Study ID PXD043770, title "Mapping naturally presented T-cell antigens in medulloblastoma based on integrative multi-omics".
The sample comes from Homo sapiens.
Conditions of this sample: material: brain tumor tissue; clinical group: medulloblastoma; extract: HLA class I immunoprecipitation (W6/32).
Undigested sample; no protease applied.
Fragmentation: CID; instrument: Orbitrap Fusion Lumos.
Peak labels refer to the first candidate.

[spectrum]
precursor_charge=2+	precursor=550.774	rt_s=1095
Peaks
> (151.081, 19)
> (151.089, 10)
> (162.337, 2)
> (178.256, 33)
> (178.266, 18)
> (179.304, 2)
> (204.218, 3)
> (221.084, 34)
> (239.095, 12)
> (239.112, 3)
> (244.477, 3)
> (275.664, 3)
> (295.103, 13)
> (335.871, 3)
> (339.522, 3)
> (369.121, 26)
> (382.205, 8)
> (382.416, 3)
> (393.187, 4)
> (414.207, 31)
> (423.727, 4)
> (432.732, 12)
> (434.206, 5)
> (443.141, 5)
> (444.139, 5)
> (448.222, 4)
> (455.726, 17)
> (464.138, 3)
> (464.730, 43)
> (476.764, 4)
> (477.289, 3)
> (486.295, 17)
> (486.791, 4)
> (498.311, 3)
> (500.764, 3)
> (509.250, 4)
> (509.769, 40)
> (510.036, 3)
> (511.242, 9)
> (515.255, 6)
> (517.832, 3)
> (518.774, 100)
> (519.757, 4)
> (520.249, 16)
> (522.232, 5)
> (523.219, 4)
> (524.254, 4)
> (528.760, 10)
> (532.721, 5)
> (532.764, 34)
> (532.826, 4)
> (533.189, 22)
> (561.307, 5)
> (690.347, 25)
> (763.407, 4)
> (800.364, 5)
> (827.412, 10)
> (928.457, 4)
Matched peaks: 448.222 y(4) | 561.307 y(5) +I | 690.347 y(6) +E | 827.412 y(7) +H | 414.207 y(7)++ | 928.457 y(8) +T | 464.730 y(8)++ | 515.255 y(9)++ +T | 800.364 b(7) | 763.407 y(7)-CH4SO | 382.205 y(7)-CH4SO++ | 432.732 y(8)-CH4SO++ | 455.726 y(8)-H2O++ | 393.187 b(4)-H2O | 522.232 b(5)-H2O | 518.774 parent-CH4SO++
Peptide candidates:
1. ATTHEIM(ox)GPK, probability 0.99
PTMs: oxidation on M7 | Intensity explained: 41% | Backbone bonds with an ion: 7 of 9 | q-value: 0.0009 | Protein match: Phosphatidylinositol-binding clathrin assembly protein (PICALM, Q13492) | Location: 29-38 | Taxon: Homo sapiens | Residues the ladder does not order: G8-K10